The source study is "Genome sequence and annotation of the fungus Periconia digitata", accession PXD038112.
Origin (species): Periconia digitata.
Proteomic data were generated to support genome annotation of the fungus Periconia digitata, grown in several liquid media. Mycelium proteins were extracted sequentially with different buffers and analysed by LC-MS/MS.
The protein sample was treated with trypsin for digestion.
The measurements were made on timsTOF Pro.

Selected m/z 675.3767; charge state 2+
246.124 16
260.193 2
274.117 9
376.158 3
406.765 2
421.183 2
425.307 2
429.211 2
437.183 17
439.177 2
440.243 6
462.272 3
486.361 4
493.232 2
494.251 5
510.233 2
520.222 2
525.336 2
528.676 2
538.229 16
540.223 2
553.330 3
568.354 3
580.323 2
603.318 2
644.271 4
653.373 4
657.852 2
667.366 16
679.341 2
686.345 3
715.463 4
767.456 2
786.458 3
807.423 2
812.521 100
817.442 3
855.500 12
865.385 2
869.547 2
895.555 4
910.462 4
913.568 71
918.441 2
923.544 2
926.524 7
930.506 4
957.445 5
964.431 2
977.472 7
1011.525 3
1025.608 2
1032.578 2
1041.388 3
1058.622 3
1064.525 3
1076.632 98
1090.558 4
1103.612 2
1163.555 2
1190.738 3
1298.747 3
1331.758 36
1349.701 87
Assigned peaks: 260.193 (y2); 486.361 (y4); 715.463 (y6); 812.521 (y7); 406.765 (y7++); 913.568 (y8); 1076.632 (y9); 274.117 (b2); 437.183 (b3); 538.229 (b4); 977.472 (b8); 1090.558 (b9); 895.555 (y8-H2O); 1058.622 (y9-H2O); 520.222 (b4-H2O); 246.124 (a2); 510.233 (a4); 553.330 (internal PTQLI)
Interpretation: C(+57.02)LYTPTQLIIK - 99%
PTMs: carbamidomethylation on C1; Elemental formula: C62H104N14O17S; Precursor mass error: -2.7 ppm; Bond coverage: 7 of 10; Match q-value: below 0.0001; Taxon: Periconia digitata; Observed mass: 1348.739 Da